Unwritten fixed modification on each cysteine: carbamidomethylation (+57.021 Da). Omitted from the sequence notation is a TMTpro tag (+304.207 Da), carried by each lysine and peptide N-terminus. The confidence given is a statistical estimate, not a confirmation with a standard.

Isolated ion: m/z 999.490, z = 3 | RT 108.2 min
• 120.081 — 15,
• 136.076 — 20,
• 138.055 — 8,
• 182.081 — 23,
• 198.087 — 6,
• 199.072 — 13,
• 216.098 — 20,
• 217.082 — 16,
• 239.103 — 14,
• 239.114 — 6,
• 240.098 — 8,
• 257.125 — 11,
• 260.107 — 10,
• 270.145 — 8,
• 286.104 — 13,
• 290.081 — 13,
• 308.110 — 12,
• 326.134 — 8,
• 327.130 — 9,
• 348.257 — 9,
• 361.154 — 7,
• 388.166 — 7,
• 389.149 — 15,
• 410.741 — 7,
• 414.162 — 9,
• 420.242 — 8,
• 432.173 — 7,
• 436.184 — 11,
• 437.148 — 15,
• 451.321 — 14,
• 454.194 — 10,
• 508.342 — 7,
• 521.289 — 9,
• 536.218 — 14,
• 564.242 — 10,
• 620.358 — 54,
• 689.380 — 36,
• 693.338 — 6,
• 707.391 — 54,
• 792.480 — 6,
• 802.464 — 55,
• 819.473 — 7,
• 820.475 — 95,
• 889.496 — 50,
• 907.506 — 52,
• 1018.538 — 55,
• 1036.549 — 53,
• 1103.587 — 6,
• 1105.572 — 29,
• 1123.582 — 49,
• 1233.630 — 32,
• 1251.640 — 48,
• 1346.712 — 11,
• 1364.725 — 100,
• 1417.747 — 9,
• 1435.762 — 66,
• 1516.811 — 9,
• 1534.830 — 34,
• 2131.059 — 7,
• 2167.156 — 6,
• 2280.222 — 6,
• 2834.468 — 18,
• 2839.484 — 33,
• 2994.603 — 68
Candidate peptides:
- DTVSISESQLAVFCEVLTMQQSGY (confidence 99%)
Elemental formula: C123[13C]7H207N29[15N]2O45S2 | Intensity explained: 82% | Bonds covered: 16 of 23 | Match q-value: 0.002 | Order not fixed by the main ion series: F13-Q20
Annotation: 120.08 (imm F), 136.08 (imm Y), 182.08 (y1), 198.09 (internal SQ-H2O), 199.07 (internal SE-H2O), 216.10 (internal SQ), 217.08 (internal SE), 239.10 (y2), 257.13 (internal QQ), 260.11 (internal MQ), 290.08 (internal CE), 326.13 (y3), 361.15 (internal TMQ), 388.17 (internal MQQ), 389.15 (internal CEV), 420.24 (b1), 432.17 (internal SESQ), 436.18 (y4-H2O), 437.15 (internal FCE), 454.19 (y4), 521.29 (b2), 536.22 (internal VFCE), 564.24 (y5-H2O), 620.36 (b3), 689.38 (b4-H2O), 707.39 (b4), 792.48 (a5), 802.46 (b5-H2O), 820.48 (b5), 889.50 (b6-H2O), 907.51 (b6), 1018.54 (b7-H2O), 1036.55 (b7), 1105.57 (b8-H2O), 1123.58 (b8), 1233.63 (b9-H2O), 1251.64 (b9), 1346.71 (b10-H2O), 1364.73 (b10), 1417.75 (b11-H2O), 1435.76 (b11), 1516.81 (b12-H2O), 1534.83 (b12)

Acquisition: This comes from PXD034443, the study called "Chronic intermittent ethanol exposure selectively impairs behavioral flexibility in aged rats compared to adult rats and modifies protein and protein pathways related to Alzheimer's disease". This one is from Rattus norvegicus. Proteolysis was carried out with trypsin. Run on Q Exactive HF.